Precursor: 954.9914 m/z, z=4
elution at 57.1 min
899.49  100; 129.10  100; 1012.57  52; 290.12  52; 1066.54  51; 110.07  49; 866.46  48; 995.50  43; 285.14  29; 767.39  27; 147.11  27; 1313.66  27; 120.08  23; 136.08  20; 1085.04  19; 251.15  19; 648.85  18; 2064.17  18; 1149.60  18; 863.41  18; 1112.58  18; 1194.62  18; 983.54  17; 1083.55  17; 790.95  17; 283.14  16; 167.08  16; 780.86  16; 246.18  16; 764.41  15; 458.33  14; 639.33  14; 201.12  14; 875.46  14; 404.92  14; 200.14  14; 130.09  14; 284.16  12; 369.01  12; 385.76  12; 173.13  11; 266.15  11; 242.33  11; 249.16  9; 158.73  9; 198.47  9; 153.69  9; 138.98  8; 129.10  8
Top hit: TGMVIHQVEAKPSVYFIKFDDDFHIYVYDLVK
Assignment confidence: 0.90
Close rivals: -
Chemical formula: C181H266N40O49S
Mass error: +2.4 ppm
Explained intensity: 68%
Precursor neutral mass: 3815.936 Da
Residues the ladder does not order: T1-M3, V4-H6, P12-D20, F23-H24, Y26-L30
Peak identities: 147.11 y1 | 246.18 y2 | 899.49 y7 | 1012.57 y8 | 648.85 y10++ | 290.12 b3 | 639.33 b6 | 767.39 b7 | 866.46 b8 | 995.50 b9 | 1066.54 b10 | 1194.62 b11 | 764.41 b20+++ | 129.10 y1-H2O | 130.09 y1-NH3 | 200.14 int AK | 251.15 int IH | 266.15 int PSV-H2O | 284.16 int PSV | 285.14 int FH | 110.07 Imm-H | 120.08 Imm-F | 136.08 Imm-Y

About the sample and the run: Sample from Homo sapiens. Proteins were digested with trypsin. For these spectra the fragmentation method was HCD.